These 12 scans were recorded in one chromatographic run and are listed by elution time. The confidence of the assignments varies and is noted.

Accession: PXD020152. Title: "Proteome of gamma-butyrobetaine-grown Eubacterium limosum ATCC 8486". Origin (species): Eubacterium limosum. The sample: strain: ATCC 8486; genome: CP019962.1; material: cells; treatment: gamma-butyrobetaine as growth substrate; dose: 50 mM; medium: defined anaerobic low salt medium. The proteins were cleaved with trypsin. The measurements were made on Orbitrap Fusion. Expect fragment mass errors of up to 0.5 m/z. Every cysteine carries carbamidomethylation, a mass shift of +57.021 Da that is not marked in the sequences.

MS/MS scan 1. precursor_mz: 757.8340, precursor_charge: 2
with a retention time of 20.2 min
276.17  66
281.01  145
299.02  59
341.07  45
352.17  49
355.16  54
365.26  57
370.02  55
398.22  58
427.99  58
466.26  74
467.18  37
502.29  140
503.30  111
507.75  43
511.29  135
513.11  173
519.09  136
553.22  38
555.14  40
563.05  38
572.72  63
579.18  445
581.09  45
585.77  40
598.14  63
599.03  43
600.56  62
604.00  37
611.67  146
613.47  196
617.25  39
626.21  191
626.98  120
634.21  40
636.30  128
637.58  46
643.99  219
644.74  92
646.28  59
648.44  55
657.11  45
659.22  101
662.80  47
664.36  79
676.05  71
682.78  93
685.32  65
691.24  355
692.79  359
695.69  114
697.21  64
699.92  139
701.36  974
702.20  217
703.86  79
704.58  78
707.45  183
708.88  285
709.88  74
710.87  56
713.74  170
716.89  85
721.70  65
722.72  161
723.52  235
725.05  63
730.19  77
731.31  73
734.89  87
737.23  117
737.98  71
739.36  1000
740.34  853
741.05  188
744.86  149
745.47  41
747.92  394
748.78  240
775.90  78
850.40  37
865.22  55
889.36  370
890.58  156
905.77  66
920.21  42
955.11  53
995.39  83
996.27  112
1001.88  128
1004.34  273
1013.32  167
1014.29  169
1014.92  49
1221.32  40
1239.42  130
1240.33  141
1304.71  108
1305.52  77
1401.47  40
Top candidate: IPGQDN[Deamidated]SGNEPEKE
ID confidence: 98%
Intensity explained: 20%
Precursor neutral mass: 1513.653 Da
Assigned peaks:
276.17,y2
502.29,y4
511.29,b5
598.14,a6
626.21,b6
701.36,y13++
889.36,y8
995.39,b10-H2O
996.27,b10-NH3
1004.34,y9
1013.32,b10
1239.42,b12
1401.47,y13

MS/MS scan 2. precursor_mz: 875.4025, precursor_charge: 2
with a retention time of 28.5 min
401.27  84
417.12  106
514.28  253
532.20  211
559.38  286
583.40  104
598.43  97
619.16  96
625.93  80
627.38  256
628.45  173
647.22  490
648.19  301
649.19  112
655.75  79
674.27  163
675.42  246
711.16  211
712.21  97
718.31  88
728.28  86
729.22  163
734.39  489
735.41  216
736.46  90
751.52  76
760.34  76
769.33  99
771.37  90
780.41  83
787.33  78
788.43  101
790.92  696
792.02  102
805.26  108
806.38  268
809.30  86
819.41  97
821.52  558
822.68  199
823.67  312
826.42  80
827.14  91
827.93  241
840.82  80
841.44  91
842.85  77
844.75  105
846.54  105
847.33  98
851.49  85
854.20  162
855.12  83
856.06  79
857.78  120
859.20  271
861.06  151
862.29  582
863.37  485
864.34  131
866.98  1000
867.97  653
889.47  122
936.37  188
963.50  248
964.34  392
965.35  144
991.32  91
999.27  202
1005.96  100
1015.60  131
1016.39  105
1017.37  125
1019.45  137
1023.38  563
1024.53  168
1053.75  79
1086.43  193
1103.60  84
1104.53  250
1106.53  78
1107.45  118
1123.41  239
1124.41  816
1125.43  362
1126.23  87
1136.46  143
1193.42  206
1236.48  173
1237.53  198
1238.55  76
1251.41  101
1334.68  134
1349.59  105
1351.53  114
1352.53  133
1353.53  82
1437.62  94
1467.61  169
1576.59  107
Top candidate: VALDDICTGASN[Deamidated]DIER
ID confidence: 98%
Intensity explained: 19%
From protein: ATP-dependent zinc metalloprotease FtsH (ftsH, A0AAC9QTL7)
Taxon: Eubacterium limosum
Precursor neutral mass: 1748.790 Da
Assigned peaks:
417.12,y3
514.28,b5
532.20,y4
627.38,b6
647.22,y5
734.39,y6
735.41,y6 isotope
769.33,b7-H2O
805.26,y7
862.29,y8
963.50,y9
1103.60,b11
1106.53,y10-NH3
1123.41,y10
1236.48,y11
1351.53,y12

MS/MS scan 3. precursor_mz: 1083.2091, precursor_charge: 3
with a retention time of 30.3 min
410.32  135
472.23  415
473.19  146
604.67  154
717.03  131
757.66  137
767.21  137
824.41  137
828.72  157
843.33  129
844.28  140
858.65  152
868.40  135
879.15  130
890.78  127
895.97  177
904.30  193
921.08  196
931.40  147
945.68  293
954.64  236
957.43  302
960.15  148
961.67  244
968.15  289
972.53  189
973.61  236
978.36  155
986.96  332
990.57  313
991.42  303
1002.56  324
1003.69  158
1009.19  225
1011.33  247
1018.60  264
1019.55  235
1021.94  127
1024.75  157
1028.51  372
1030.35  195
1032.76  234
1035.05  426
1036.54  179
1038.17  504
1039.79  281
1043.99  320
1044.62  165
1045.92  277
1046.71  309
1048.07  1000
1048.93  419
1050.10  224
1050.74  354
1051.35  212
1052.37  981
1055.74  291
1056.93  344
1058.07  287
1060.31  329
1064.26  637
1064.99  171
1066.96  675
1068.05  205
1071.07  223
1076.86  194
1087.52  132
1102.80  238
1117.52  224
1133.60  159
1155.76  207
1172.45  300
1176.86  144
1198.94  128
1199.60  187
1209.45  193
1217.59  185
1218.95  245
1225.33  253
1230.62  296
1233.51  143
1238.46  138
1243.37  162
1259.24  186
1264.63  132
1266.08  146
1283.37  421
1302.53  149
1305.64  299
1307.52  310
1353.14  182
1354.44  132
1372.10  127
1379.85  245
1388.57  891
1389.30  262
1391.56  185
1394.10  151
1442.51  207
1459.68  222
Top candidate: VAAGAAEIDKCPYITDEAKAQLSEATAPPMK isolated at M+1
ID confidence: 70%
Precursor neutral mass: 3246.605 Da (M+1 peak)
Assigned peaks:
472.23,y4
473.19,y4 isotope
844.28,y8 or y16++
931.40,y9
990.57,b29+++
1002.56,b19++ or y28+++
1032.76,y19++
1038.17,b20++
1044.62,y10
1172.45,y11
1225.33,y22++
1388.57,b27++
1459.68,b14

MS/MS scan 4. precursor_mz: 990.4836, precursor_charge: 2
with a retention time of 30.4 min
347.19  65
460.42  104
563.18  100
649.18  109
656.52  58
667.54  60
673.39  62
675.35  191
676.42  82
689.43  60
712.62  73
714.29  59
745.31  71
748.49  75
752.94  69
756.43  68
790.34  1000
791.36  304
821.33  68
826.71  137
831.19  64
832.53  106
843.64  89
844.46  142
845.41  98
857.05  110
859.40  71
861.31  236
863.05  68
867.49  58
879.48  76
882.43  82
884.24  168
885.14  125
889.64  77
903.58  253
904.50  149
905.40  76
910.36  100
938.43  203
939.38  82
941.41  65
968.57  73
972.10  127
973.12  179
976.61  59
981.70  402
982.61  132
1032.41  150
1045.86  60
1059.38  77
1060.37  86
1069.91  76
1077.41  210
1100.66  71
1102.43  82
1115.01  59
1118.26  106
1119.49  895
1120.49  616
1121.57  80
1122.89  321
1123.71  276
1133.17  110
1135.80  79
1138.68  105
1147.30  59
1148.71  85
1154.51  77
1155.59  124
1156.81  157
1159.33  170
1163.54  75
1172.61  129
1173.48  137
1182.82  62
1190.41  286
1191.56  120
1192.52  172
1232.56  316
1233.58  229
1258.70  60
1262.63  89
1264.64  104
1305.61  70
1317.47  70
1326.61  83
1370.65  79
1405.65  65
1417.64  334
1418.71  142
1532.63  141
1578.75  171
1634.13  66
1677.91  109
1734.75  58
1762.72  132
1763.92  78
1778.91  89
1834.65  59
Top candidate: VNSFDGQISEIN[Deamidated]TNLEAK
ID confidence: 70%
Alternative assignments: VNSFDGQISEINTN[Deamidated]LEAK [30%]
Precursor neutral mass: 1978.953 Da
Assigned peaks under the best match:
347.19,y3
563.18,b5
675.35,y6
676.42,y6 isotope
790.34,y7
791.36,y7 isotope
861.31,b8
981.70,prec-H2O++
1032.41,y9
1059.38,b10-H2O
1060.37,b10-NH3
1077.41,b10
1102.43,y10-NH3
1119.49,y10
1120.49,y10 isotope
1173.48,b11-NH3
1190.41,b11
1191.56,b11 isotope
1232.56,y11
1233.58,y11 isotope
1305.61,b12
1417.64,y13
1418.71,y13 isotope
1532.63,y14
1734.75,a16
1762.72,b16
1763.92,b16 isotope

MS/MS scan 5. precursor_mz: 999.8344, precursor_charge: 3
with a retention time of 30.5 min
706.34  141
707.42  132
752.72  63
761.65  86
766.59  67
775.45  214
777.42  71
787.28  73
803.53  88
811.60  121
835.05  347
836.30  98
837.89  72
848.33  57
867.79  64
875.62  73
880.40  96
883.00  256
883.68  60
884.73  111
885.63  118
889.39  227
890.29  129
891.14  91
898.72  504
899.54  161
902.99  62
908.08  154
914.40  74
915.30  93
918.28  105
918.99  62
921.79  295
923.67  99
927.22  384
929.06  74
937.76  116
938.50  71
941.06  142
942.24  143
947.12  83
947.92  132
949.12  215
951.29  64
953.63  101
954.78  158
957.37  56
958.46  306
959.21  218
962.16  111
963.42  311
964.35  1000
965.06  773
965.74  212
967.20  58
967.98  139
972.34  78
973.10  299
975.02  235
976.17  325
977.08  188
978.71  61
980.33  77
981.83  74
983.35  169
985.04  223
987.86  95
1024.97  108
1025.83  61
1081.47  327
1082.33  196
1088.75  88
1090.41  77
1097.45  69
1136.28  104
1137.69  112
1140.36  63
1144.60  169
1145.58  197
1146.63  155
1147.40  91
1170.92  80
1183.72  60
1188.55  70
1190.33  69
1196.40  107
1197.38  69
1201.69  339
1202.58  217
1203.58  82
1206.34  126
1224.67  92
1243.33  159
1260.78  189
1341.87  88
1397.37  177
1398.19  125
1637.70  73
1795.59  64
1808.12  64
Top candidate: RGNAIGM[Oxidation]SSVVTTETFQGPVIETQCIGK isolated at M+1
ID confidence: 99%
Intensity explained: 20%
Precursor neutral mass: 2996.481 Da (M+1 peak)
Assigned peaks:
706.34,y6
803.53,b8
898.72,b17++
927.22,b18++
1024.97,b20++
1081.47,b21++
1088.75,b11 or y20-H2O++
1097.45,y20++
1144.60,y10
1183.72,y11-H2O
1201.69,y11
1202.58,y11 isotope
1243.33,y23++
1260.78,b24++
1397.37,b26++

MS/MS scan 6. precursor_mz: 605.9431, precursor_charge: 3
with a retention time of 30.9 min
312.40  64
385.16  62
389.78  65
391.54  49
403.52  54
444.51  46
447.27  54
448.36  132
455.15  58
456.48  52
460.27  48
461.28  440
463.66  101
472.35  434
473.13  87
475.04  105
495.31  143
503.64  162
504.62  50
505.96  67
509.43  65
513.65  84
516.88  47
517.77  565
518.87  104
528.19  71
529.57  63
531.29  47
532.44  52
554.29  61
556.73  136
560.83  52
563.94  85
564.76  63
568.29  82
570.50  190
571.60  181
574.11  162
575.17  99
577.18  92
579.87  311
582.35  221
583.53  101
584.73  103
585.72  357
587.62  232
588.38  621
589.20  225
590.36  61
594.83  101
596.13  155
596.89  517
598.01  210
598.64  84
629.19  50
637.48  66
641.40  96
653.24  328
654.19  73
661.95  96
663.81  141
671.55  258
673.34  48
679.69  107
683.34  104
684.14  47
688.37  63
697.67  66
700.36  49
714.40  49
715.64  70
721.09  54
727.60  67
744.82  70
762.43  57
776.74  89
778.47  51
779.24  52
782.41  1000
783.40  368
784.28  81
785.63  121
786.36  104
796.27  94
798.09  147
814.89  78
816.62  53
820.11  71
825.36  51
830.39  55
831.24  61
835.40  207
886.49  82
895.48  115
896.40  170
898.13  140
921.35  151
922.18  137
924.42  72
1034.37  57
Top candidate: FVDLN[Deamidated]GNCIEYDEVK
ID confidence: 55%
Alternative assignments: FVDLNGN[Deamidated]CIEYDEVK [45%]
Precursor neutral mass: 1814.807 Da
Assigned peaks under the best match:
448.36,y7++
461.28,b8++
475.04,b4
517.77,b9++
528.19,y8++
582.35,b10++
585.72,y9++
653.24,y5
654.19,y5 isotope
663.81,b11++
671.55,y11++
782.41,y6
783.40,y6 isotope
785.63,y13++ or b13++
895.48,y7
921.35,b8
1034.37,b9

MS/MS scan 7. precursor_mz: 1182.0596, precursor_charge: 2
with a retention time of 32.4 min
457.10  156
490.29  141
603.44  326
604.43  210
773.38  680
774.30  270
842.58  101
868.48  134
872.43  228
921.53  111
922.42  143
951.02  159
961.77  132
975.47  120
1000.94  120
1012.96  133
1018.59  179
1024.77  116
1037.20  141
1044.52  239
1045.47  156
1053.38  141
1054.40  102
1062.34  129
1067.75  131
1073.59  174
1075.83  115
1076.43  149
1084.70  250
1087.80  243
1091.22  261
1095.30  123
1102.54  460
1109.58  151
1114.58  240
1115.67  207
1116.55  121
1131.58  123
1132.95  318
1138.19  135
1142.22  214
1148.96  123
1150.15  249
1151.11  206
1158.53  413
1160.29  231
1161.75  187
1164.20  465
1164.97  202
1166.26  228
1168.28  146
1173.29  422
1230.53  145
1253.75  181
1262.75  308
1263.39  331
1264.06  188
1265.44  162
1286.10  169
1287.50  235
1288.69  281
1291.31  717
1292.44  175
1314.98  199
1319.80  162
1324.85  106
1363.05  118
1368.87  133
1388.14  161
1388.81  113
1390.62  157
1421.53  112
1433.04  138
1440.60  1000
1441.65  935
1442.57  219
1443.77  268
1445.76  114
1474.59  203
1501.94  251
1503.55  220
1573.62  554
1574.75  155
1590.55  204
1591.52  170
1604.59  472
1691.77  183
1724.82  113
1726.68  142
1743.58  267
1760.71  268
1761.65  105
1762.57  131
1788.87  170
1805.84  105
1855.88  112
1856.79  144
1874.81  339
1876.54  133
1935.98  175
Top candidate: VLTDENSTN[Deamidated]TGDNEVGIIDDLK
ID confidence: 99%
Intensity explained: 27%
Precursor neutral mass: 2362.105 Da
Assigned peaks:
490.29,y4
603.44,y5
773.38,y7
774.30,y7 isotope
872.43,y8
975.47,b9
1076.43,b10
1132.95,y21++
1173.29,prec-H2O++
1230.53,y11
1287.50,y12
1388.81,y13
1474.59,b14-NH3
1503.55,y14
1573.62,b15-NH3
1574.75,b15-NH3 isotope
1590.55,b15
1591.52,b15 isotope
1604.59,y15
1691.77,y16
1760.71,b17
1761.65,b17 isotope
1805.84,y17
1855.88,b18-H2O
1856.79,b18-NH3

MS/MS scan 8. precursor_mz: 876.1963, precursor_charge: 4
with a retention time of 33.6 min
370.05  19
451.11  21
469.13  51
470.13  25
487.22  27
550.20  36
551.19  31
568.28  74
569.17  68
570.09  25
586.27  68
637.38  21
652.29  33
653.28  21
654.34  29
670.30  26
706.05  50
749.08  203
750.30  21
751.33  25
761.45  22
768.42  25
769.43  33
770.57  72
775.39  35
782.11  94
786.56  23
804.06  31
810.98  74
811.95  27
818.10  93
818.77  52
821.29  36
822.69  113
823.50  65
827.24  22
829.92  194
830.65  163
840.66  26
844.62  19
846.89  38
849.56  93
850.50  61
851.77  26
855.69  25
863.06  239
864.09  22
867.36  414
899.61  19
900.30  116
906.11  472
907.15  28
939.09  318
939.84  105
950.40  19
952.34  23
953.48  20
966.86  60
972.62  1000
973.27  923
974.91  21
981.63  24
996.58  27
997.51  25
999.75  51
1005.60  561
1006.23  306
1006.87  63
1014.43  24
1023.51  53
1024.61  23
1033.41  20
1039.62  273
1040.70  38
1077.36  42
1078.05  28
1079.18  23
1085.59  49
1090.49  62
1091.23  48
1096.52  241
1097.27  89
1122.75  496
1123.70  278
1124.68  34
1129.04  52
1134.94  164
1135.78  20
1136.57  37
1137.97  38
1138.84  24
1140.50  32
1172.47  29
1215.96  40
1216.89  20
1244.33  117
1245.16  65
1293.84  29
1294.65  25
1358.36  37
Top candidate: VDGNTVTVEVGSVPHPMLEEHHIAWIYLETK isolated at M+1
ID confidence: 99%
Intensity explained: 48%
From protein: Desulfoferrodoxin (B2M23_07390, A0AAC9QT20)
Taxon: Eubacterium limosum
Precursor neutral mass: 3500.756 Da (M+1 peak)
Assigned peaks:
487.22,b5
586.27,b6
749.08,y18+++
768.42,b8-H2O
782.11,y19+++
829.92,y21+++
863.06,y22+++
906.11,y23+++
939.09,y24+++
972.62,y25+++ or b19-H2O++
1005.60,y16++
1014.43,b10
1023.51,y8
1024.61,y8 isotope
1039.62,y27+++
1096.52,y29+++
1122.75,y18++
1134.94,y30+++
1136.57,y9
1244.33,y21++
1293.84,y22++
1358.36,y23++

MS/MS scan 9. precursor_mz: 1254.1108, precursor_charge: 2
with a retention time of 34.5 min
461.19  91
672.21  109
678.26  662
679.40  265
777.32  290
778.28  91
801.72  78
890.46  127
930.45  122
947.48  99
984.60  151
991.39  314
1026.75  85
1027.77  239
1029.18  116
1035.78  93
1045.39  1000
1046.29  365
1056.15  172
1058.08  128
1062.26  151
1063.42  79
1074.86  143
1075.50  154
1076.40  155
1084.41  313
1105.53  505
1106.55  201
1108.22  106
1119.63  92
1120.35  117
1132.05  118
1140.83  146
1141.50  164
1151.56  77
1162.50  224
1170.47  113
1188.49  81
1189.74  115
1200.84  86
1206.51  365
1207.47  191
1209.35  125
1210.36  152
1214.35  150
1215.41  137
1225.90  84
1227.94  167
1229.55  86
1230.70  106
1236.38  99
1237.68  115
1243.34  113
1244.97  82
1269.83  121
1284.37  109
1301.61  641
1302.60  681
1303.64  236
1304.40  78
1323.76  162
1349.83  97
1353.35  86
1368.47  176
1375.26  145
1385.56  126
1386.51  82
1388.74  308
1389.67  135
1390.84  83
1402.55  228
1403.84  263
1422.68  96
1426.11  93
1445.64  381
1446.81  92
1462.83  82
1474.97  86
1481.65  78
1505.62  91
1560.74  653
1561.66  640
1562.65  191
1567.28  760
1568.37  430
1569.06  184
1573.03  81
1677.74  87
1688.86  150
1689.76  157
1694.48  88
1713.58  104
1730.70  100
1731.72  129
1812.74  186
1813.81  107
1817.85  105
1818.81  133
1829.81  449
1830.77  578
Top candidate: NIIDSFEQN[Deamidated]GSPVNTIVGCGGVTK
ID confidence: 99%
Intensity explained: 55%
Precursor neutral mass: 2506.207 Da
Assigned peaks:
461.19,y5
672.21,b6-H2O
678.26,y7
679.40,y7 isotope
777.32,y8
778.28,y8 isotope
890.46,y9
930.45,b8-NH3
947.48,b8
991.39,y10
1045.39,b9-NH3
1046.29,b9-NH3 isotope
1062.26,b9
1063.42,b9 isotope
1084.41,y21++
1105.53,y11
1106.55,y11 isotope
1188.49,b11-H2O
1206.51,b11
1207.47,b11 isotope
1244.97,prec-H2O++
1301.61,y13
1385.56,b13-NH3
1386.51,b13-NH3 isotope
1388.74,y14
1389.67,y14 isotope
1402.55,b13
1445.64,y15
1446.81,y15 isotope
1560.74,y16
1561.66,y16 isotope
1688.86,y17
1689.76,y17 isotope
1730.70,b16
1731.72,b16 isotope
1812.74,b17-NH3
1813.81,b17-NH3 isotope
1817.85,y18
1818.81,y18 isotope
1829.81,b17
1830.77,b17 isotope

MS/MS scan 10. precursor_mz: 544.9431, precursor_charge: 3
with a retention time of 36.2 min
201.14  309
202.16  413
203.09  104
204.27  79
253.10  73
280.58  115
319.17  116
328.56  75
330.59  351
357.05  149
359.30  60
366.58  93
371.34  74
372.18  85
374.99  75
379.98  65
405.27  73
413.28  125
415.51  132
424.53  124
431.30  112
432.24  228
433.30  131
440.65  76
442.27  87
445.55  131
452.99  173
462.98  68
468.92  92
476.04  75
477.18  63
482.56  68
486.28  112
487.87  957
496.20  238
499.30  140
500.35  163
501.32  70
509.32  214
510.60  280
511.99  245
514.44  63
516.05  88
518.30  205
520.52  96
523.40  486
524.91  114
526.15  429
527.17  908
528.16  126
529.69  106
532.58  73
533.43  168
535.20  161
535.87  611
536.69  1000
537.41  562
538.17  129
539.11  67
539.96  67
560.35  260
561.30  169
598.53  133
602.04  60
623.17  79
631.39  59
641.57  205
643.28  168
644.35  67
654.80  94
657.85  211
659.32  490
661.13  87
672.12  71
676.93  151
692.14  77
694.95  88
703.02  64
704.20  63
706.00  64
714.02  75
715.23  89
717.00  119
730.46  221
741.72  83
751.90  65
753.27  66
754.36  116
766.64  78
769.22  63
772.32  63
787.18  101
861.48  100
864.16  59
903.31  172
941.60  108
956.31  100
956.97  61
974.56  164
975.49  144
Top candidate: TVDDVIEMAVQIN[Deamidated]GK
ID confidence: 98%
Intensity explained: 25%
From protein: Leucine--tRNA ligase (leuS, A0ABT5UUW2)
Taxon: Eubacterium limosum
Precursor neutral mass: 1631.807 Da
Assigned peaks:
201.14,b2
319.17,y3
431.30,y8++ or b4
432.24,y4
487.87,b9++
537.41,b10++
560.35,y5
643.28,b6
644.35,b6 isotope
657.85,b12++
659.32,y6 or y12++
717.00,y13++
730.46,y7
754.36,b7-H2O
772.32,b7
861.48,y8

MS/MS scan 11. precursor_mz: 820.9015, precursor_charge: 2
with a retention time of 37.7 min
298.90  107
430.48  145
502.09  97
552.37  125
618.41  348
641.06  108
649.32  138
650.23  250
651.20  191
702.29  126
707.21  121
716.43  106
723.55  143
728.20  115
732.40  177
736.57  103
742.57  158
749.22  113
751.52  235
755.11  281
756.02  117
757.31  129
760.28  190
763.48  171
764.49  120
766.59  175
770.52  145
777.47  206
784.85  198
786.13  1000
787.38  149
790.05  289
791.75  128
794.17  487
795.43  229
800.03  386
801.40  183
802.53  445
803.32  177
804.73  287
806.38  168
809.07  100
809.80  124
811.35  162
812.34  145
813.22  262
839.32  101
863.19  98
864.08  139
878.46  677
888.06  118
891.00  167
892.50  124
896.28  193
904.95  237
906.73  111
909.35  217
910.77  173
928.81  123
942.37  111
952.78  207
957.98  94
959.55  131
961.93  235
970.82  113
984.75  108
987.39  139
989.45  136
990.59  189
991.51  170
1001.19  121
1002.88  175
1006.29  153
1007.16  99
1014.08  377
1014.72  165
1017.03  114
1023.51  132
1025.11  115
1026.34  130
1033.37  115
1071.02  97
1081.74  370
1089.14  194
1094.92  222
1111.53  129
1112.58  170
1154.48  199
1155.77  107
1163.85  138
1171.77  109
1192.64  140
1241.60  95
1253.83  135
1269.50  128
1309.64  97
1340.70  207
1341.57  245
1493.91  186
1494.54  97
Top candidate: WNADYLFLDAGN[Deamidated]LK
ID confidence: 75%
Precursor neutral mass: 1639.788 Da
Assigned peaks:
618.41,y6
650.23,b5
763.48,b6
878.46,y8
892.50,b7-H2O
991.51,y9
1023.51,b8
1154.48,y10
1269.50,y11
1340.70,y12

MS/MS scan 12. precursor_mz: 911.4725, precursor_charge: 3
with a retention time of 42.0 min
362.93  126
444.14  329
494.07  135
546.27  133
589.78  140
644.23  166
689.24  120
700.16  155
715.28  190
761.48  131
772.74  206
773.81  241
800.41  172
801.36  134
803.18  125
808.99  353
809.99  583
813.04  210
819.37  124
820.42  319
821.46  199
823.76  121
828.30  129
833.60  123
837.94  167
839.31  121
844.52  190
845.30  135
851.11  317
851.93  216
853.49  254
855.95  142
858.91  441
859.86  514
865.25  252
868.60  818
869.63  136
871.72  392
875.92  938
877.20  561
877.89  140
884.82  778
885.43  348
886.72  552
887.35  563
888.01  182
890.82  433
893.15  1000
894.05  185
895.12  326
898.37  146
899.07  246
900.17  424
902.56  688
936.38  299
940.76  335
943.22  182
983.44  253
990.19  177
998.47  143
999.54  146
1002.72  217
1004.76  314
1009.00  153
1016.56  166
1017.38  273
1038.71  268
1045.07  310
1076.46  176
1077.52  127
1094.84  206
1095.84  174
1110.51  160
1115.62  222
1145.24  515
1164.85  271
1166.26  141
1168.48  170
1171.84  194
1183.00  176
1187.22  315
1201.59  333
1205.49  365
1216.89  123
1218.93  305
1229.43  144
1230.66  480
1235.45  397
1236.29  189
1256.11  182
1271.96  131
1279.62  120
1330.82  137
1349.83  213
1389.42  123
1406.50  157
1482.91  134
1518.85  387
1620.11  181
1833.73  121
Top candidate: YVQDNELTLEAEIVVN[Deamidated]GEAVTGLVR
ID confidence: 50%
Precursor neutral mass: 2731.396 Da
Assigned peaks:
444.14,y4
644.23,y6
715.28,y7
800.41,b14-H2O++
844.52,y8
858.91,b15++
885.43,y17++
998.47,y10-H2O
999.54,y10-NH3
1016.56,y10
1045.07,b19++
1076.46,b9
1077.52,b9 isotope
1094.84,b20++
1115.62,y11
1145.24,b21++
1171.84,y22++
1205.49,b10
1235.45,y23++
1279.62,b24++
1518.85,b13